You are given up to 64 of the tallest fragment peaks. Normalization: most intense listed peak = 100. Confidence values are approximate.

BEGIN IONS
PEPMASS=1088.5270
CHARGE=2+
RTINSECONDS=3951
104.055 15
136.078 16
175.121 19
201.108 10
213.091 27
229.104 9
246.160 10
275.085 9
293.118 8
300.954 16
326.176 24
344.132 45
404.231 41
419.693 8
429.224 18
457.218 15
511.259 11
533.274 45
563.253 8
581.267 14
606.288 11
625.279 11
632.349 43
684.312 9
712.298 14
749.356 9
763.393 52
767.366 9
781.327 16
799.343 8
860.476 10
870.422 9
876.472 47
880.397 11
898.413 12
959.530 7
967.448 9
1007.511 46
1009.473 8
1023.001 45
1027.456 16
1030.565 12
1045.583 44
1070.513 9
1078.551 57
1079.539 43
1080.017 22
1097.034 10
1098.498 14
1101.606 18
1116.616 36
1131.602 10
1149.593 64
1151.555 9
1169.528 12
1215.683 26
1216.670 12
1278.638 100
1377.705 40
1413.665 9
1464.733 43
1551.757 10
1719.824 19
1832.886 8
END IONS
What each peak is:
  175.121 y1 +R
  246.160 y2 +A
  404.231 y4 +GT
  533.274 y5 +E
  632.349 y6 +V
  763.393 y7 +M
  876.472 y8 +L
  1007.511 y9 +M
  1078.551 y10 +A
  1149.593 y11 +A
  1278.638 y12 +E
  1377.705 y13 +V
  1464.733 y14 +S
  1551.757 y15 +S
  1719.824 y17 +N(-nh3)A
  1023.001 y20++ +PDL
  229.104 b2 +MP
  344.132 b3 +D
  457.218 b4 +L
  625.279 b6 +N(-nh3)A
  712.298 b7 +S
  799.343 b8 +S
  898.413 b9 +V
  1027.456 b10 +E
  1098.498 b11 +A
  1169.528 b12 +A
  1413.665 b14 +ML
  781.327 b8-H2O
  880.397 b9-H2O
  201.108 a2
  429.224 a4
  684.312 a7
  1080.017 parent-NH3++
  213.091 int PD
  326.176 int PDL
  581.267 int PDLN(-nh3)AS
  104.055 immonium M
Candidates:
1. MPDLN(-nh3)ASSVEAAMLMVEGTAR (confidence 75%)
Observed mass: 2175.039 Da

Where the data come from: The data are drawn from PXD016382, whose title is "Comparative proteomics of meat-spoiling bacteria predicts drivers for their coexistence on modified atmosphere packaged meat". Recorded for this sample: material: bacterial cells; medium: meat simulation medium; time: exponential growth phase. Protease: trypsin. Spectra were acquired by HCD fragmentation; the instrument was Q Exactive HF-X.